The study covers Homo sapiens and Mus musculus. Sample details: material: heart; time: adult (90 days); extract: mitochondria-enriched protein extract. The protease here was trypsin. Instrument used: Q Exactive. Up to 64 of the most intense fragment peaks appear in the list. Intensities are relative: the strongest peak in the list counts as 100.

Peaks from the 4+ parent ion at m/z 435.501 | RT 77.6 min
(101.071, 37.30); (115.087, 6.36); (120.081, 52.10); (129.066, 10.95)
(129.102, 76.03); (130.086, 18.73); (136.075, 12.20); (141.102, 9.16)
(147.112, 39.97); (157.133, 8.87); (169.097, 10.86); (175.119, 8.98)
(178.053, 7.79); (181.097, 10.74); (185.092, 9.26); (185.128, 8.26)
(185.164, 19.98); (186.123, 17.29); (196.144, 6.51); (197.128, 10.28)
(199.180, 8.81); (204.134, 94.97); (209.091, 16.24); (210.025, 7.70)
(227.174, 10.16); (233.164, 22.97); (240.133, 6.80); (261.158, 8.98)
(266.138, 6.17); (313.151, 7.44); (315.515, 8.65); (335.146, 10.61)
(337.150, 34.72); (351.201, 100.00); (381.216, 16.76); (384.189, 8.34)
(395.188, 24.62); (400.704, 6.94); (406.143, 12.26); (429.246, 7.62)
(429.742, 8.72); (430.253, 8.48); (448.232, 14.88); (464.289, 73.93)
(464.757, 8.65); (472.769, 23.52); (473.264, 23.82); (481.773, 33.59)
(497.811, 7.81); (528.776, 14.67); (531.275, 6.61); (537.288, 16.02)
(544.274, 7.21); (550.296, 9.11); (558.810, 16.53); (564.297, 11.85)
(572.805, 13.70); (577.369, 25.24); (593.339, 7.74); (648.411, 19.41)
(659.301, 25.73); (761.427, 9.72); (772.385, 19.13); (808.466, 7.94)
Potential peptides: {"EPQKKPAPSQALLFGK": 0.90}
PTMs: none
Molecular formula: C80H131N21O22
Theoretical neutral mass: 1737.9778 Da
Intensity explained: 67%
Bond coverage: 6 of 15
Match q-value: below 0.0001
Fragment ions:
  101.071 imm Q
  120.081 imm F
  129.102 y1-H2O
  130.086 y1-NH3
  141.102 int PA-CO
  147.112 y1
  157.133 int AL-CO
  169.097 int PA
  185.092 int PS
  185.128 int AL
  186.123 y2-H2O
  199.180 int LL-CO
  204.134 y2
  209.091 b2-H2O
  227.174 int LL
  233.164 int LF-CO
  261.158 int LF
  313.151 int PSQ
  337.150 b3-H2O
  351.201 y3
  381.216 b7-H2O^2+
  384.189 int APSQ
  429.742 b8-H2O^2+
  464.289 y4
  473.264 b9-H2O^2+
  537.288 b10-H2O^2+
  572.805 b11-H2O^2+
  577.369 y5
  593.339 b5-H2O
  648.411 y6
  761.427 b7-H2O